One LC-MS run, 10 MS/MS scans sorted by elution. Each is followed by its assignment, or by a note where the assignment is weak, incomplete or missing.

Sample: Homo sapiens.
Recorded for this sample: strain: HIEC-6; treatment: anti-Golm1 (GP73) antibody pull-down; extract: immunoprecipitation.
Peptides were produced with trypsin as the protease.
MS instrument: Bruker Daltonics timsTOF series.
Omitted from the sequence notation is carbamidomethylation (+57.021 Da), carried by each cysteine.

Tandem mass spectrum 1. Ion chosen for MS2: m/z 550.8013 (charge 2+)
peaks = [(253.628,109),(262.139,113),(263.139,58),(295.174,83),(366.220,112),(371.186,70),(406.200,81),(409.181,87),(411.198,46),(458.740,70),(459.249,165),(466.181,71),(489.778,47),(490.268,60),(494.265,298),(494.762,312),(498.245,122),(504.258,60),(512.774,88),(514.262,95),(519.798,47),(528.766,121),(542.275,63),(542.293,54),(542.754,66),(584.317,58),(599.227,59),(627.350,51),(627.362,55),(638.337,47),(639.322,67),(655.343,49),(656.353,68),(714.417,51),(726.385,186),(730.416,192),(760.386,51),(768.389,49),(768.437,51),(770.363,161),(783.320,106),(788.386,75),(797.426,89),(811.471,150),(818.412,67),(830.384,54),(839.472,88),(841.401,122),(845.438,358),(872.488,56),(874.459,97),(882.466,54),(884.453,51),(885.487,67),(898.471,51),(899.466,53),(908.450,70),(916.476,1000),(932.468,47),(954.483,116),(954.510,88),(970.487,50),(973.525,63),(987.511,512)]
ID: IAADNK[+42.0106]LADK (possible, 45%); alternatively other (possible, 55%)
Assignments: y2 at 262.14, b4 at 371.19, y8++ at 458.74, y9++ at 494.27, y9++ isotope at 494.76, prec-NH3++ at 542.29, a6 at 627.35, b6 at 655.34, y6 at 730.42, b7 at 768.44, a8 at 811.47, b8 at 839.47, y7 at 845.44, y8-H2O at 898.47, y8-H2O isotope at 899.47, y8 at 916.48, b9 at 954.48, y9-NH3 at 970.49, y9 at 987.51

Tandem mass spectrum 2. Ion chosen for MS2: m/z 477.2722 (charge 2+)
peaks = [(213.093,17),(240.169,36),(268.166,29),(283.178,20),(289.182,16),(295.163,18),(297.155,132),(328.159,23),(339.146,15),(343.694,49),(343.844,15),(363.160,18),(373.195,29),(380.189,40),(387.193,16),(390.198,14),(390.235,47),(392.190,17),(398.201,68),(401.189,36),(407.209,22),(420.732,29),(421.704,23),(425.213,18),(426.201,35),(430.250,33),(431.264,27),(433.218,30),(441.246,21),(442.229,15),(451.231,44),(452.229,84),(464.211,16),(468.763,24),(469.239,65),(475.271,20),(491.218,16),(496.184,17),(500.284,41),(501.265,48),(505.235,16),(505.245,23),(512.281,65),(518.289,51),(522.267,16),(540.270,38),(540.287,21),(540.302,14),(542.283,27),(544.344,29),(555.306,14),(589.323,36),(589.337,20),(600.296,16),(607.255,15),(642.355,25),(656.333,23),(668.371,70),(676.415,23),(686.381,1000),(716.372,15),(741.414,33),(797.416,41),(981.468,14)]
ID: [+26.0157]-LQPAQTAAK (probable, 90%)
Assignments: a2 at 240.17, b2 at 268.17, y3 at 289.18, y6++ at 295.16, internal QPA at 297.16, y7++ at 343.69, y4 at 390.24, internal PAQT at 398.20, internal QPAQ at 425.21, prec-NH3++ at 468.76, internal PAQTA at 469.24, y5-H2O at 500.28, y5-NH3 at 501.27, y5 at 518.29, y6 at 589.34, y7-H2O at 668.37, y7 at 686.38, y8-NH3 at 797.42

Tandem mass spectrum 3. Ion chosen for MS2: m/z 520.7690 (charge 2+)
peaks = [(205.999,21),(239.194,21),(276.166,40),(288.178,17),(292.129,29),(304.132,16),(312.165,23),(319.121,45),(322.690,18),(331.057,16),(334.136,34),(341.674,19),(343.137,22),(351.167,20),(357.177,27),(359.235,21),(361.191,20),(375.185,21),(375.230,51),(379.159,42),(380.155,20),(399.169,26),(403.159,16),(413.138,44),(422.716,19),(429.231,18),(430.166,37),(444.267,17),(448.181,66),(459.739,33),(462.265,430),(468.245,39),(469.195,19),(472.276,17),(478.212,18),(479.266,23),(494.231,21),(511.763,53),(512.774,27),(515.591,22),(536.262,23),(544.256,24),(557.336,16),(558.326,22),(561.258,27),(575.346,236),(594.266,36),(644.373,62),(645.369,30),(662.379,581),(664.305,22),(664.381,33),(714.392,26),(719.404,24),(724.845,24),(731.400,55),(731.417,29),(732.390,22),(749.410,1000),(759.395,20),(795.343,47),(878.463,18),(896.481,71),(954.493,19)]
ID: SGFSSISVSR[+14.0157] (probable, 90%)
Assignments: y2 at 276.17, y5++ at 288.18, b3 at 292.13, y6-H2O++ at 322.69, a4 at 351.17, internal SSIS at 375.19, y3 at 375.23, b4 at 379.16, b5-H2O at 448.18, y4 at 462.27, y9-H2O++ at 468.25, prec-H2O++ at 511.76, y5-H2O at 557.34, y5-NH3 at 558.33, b6-H2O at 561.26, y5 at 575.35, y6-H2O at 644.37, y6 at 662.38, y7-H2O at 731.40, y7-NH3 at 732.39, y7 at 749.41, y8-H2O at 878.46, y8 at 896.48

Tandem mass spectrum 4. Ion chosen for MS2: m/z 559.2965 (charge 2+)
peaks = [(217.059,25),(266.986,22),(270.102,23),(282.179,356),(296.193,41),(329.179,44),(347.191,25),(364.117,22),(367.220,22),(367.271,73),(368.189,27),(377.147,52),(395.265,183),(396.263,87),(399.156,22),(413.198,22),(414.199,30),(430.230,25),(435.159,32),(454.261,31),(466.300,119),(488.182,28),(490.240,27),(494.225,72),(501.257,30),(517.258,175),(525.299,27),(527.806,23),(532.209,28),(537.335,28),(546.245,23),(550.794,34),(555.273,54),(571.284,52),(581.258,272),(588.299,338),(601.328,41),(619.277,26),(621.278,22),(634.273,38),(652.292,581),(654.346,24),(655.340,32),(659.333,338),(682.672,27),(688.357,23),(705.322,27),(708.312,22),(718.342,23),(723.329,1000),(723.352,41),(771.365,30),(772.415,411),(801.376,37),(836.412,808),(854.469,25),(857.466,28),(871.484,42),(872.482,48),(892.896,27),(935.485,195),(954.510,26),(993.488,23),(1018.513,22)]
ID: [+26.0157]-VGVLAASM[+15.9949]EAK (probable, 85%); alternatively other (unlikely, 15%)
Assignments: b3 at 282.18, y3-H2O at 329.18, y3 at 347.19, internal SM[+15.9949]E at 364.12, a4 at 367.27, internal AASM[+15.9949] at 377.15, b4 at 395.27, y4-CH4SO at 430.23, b5 at 466.30, y4 at 494.23, y5-CH4SO at 517.26, b6 at 537.34, y5 at 581.26, y6-CH4SO at 588.30, y6 at 652.29, y7-CH4SO at 659.33, y7-H2O at 705.32, y7 at 723.33, y8-CH4SO at 772.42, y8 at 836.41, y9-CH4SO at 871.48, y9 at 935.49

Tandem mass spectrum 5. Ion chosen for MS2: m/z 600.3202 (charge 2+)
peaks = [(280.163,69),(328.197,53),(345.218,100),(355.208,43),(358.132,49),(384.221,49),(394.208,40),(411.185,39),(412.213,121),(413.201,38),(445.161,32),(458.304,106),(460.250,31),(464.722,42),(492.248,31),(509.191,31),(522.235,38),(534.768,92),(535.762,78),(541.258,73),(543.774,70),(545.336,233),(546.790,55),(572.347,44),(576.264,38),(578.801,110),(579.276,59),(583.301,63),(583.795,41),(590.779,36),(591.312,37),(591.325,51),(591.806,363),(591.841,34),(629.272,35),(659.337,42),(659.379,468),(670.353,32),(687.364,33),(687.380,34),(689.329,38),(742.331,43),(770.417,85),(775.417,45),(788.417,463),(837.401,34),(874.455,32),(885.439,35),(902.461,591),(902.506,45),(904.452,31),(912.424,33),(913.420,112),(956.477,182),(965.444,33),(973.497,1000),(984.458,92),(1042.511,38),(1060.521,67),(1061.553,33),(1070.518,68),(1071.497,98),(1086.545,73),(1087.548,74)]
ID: [+26.0157]-ISANENSLAVR (likely, 80%); alternatively other (unlikely, 20%)
Assignments: b3-H2O at 280.16, y3-NH3 at 328.20, y3 at 345.22, internal NEN at 358.13, a4 at 384.22, b4-H2O at 394.21, b4 at 412.21, internal NENS at 445.16, y4 at 458.30, b5 at 541.26, y5 at 545.34, prec-H2O++ at 591.31, prec-NH3++ at 591.81, y6 at 659.38, b7 at 742.33, y7-H2O at 770.42, y7 at 788.42, b8-H2O at 837.40, y8-NH3 at 885.44, y8 at 902.46, y9-NH3 at 956.48, y9 at 973.50, y10-H2O at 1042.51, y10 at 1060.52

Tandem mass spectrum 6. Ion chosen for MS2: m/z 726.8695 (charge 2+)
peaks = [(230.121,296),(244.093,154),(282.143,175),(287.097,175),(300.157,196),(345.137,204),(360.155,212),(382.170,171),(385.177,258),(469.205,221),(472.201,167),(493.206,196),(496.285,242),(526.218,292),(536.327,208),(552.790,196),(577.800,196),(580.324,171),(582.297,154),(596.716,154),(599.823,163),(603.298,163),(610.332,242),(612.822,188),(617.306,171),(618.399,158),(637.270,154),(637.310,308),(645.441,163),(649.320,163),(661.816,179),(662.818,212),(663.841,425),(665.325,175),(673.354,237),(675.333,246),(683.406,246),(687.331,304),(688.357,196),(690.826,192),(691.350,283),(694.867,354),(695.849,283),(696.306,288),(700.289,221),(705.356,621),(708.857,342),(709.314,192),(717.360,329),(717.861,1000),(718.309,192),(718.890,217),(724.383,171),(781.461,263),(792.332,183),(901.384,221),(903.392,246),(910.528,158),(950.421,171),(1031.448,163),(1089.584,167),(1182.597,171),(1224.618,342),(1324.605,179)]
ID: no confident match

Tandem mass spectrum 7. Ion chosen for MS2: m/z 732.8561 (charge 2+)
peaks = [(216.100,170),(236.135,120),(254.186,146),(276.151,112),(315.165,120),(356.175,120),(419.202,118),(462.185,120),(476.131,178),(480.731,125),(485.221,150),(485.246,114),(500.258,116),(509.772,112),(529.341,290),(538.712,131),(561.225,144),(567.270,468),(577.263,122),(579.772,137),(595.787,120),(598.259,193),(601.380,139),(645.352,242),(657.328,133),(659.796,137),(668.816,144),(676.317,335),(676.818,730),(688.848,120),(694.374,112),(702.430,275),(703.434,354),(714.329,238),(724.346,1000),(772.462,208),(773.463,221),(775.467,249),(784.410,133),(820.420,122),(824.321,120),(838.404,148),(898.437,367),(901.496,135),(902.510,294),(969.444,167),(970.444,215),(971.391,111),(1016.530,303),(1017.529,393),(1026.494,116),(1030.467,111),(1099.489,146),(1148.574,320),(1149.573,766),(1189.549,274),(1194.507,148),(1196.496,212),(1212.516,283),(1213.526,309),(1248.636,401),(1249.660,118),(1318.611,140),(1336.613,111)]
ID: [+26.0157]-ILNEMRDQYEK (likely, 65%); alternatively other (unlikely, 35%)
Assignments: y2 at 276.15, y7++ at 485.22, y4 at 567.27, y9-NH3++ at 598.26, b10++ at 659.80, prec-NH3++ at 724.35, y6 at 838.40, b7 at 898.44, y7 at 969.44, b8 at 1026.49, b9 at 1189.55, y9-H2O at 1194.51, y9 at 1212.52, y9 isotope at 1213.53, b10 at 1318.61

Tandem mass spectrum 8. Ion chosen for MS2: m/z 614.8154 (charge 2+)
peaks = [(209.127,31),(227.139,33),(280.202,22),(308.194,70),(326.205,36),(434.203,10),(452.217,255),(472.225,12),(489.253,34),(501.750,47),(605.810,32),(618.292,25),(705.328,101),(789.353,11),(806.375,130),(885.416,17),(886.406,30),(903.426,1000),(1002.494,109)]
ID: [+26.0157]-LSVPTSEWQR (probable, 85%); alternatively other (unlikely, 15%)
Assignments: b2-H2O at 209.13, b2 at 227.14, b3-H2O at 308.19, b3 at 326.21, y7++ at 452.22, y3-NH3 at 472.23, y3 at 489.25, y8++ at 501.75, prec-H2O++ at 605.81, y4 at 618.29, y5 at 705.33, y6-NH3 at 789.35, y6 at 806.38, y7-H2O at 885.42, y7-NH3 at 886.41, y7 at 903.43, y8 at 1002.49

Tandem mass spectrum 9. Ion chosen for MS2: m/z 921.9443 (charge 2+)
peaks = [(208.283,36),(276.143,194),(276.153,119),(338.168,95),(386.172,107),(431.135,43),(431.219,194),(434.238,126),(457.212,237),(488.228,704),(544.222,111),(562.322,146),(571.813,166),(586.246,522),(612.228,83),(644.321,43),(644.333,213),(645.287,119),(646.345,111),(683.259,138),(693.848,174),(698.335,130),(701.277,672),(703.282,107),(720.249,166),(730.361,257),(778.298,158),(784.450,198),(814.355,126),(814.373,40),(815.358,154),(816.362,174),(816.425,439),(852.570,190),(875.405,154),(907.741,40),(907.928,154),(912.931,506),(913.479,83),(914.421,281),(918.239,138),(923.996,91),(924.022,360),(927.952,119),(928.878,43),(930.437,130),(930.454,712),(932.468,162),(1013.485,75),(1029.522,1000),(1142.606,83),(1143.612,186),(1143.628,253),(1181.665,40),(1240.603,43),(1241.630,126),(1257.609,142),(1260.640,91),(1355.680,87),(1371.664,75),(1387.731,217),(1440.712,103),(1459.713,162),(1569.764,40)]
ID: [+26.0157]-MLDAEDIVNTARPDEK (probable, 90%)
Assignments: y2 at 276.15, b3 at 386.17, internal DAED at 431.14, b4 at 457.21, y4 at 488.23, y10++ at 571.81, b5 at 586.25, y5 at 644.33, b6-H2O at 683.26, y12++ at 693.85, y6-NH3 at 698.34, b6 at 701.28, b7 at 814.37, y7 at 816.43, prec-H2O++ at 912.93, y8 at 930.45, y9 at 1029.52, y10 at 1142.61, y11-NH3 at 1240.60, b12 at 1355.68, y13-NH3 at 1440.71

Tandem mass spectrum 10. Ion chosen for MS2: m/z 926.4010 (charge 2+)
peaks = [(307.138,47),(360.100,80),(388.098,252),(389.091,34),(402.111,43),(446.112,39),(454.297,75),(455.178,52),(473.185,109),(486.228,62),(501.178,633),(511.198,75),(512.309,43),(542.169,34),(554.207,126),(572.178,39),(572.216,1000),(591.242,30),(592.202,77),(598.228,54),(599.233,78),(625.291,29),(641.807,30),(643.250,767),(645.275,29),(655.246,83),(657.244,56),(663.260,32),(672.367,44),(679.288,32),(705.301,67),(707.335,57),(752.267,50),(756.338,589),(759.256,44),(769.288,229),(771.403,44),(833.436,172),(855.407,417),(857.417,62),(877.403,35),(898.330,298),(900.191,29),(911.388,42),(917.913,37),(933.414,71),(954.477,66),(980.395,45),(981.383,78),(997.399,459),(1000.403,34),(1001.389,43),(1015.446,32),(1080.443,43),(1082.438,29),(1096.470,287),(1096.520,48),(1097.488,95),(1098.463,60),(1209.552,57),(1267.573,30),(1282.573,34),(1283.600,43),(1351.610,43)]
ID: [+26.0157]-DDDTAVLVIDNGSGM[+15.9949]CK (possible, 45%); alternatively [+26.0157]-DDDTVALVIDNGSGM[+15.9949]CK (possible, 45%)
Assignments, taking the likeliest candidate: y2 at 307.14, y4 at 511.20, y5 at 598.23, b6 at 643.25, y6 at 655.25, y7-NH3 at 752.27, b7 at 756.34, y7 at 769.29, b8 at 855.41, y9 at 997.40, y10 at 1096.47, y11 at 1209.55